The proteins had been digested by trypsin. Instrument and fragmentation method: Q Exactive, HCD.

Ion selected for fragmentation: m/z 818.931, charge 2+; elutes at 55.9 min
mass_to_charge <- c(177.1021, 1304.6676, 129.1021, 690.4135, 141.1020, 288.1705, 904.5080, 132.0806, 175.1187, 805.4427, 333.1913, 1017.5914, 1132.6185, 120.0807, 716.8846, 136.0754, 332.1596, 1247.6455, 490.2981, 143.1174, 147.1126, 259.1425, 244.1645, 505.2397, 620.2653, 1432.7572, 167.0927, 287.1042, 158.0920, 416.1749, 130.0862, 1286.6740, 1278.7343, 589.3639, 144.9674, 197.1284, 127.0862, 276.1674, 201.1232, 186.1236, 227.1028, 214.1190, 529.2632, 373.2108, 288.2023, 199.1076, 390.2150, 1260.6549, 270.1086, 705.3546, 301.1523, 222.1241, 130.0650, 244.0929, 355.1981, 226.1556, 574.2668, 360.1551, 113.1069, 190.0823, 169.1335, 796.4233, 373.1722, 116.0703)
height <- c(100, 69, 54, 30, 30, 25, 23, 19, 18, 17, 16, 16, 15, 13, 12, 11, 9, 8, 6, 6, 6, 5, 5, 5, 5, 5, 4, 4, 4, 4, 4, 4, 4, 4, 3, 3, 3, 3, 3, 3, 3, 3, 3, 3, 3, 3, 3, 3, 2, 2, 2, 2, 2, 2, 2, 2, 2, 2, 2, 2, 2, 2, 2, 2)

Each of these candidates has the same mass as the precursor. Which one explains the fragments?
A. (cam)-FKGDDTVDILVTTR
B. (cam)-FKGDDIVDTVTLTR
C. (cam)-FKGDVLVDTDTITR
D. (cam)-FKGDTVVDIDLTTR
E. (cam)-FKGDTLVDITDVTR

B. Matched b and y ions: 14 for A, 17 for B, 11 for C, 13 for D and 10 for E.

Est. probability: 90%
Annotated peaks:
y1	175.1187
y2	276.1674
y4	490.2981
y5	589.3639
y6	690.4135
y7	805.4427
y8	904.5080
y9	1017.5914
y10	1132.6185
y11	1247.6455
y12	1304.6676
y13	1432.7572
y13²⁺	716.8846
b2	333.1913
b3	390.2150
b4	505.2397
b5	620.2653
y1-NH3	158.0920
y2-NH3	259.1425
a1	177.1021
internal-KG	186.1236
internal-TV	201.1232
internal-KGD	301.1523
internal-KGDD	416.1749
immonium F	120.0807